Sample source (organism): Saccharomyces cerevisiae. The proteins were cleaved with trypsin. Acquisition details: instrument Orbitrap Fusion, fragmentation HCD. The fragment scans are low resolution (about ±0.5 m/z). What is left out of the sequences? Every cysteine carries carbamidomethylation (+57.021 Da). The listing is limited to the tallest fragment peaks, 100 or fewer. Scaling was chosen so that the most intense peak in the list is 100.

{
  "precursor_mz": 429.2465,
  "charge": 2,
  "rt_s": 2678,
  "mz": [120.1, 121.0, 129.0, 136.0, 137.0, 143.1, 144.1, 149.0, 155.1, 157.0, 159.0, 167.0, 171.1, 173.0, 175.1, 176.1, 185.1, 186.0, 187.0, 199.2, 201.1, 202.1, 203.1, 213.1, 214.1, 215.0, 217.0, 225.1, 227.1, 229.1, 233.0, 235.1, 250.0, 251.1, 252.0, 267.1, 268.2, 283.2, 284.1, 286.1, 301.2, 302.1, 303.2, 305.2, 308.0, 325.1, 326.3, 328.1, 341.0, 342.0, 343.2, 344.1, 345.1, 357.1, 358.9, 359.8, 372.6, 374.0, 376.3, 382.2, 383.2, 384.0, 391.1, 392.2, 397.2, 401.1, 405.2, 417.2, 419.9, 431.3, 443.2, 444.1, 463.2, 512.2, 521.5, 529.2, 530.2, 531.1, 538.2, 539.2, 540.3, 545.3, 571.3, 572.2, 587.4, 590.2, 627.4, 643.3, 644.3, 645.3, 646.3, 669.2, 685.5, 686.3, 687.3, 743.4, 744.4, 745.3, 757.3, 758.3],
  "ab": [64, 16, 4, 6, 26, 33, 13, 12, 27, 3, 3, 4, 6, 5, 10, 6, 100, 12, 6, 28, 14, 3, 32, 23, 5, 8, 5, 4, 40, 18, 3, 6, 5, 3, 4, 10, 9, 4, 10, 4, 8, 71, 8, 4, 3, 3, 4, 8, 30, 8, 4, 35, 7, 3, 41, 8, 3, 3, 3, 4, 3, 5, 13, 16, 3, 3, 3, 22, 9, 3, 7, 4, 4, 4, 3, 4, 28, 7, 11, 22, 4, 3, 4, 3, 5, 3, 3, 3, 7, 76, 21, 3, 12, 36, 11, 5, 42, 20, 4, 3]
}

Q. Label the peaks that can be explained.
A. 155.1 y_1, 302.1 y_2, 417.2 y_3, 530.2 y_4, 645.3 y_5, 744.4 y_6, 213.1 b_2, 328.1 b_3, 137.0 y_1-18, 284.1 y_2-18, 538.2 b_5-18, 185.1 a_2, 120.1 F immonium, 531.1 y_4+i, 646.3 y_5+i, 745.3 y_6+i

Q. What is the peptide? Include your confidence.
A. IVDLDFK[+8.0142] (confidence 99%)

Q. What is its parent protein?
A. Protein ERP3 (ERP3, Q12403), residues 111 to 117.

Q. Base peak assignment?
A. What appears at m/z 185.1 is a_2, namely the first 2 residues (IV), charge 1+, minus CO.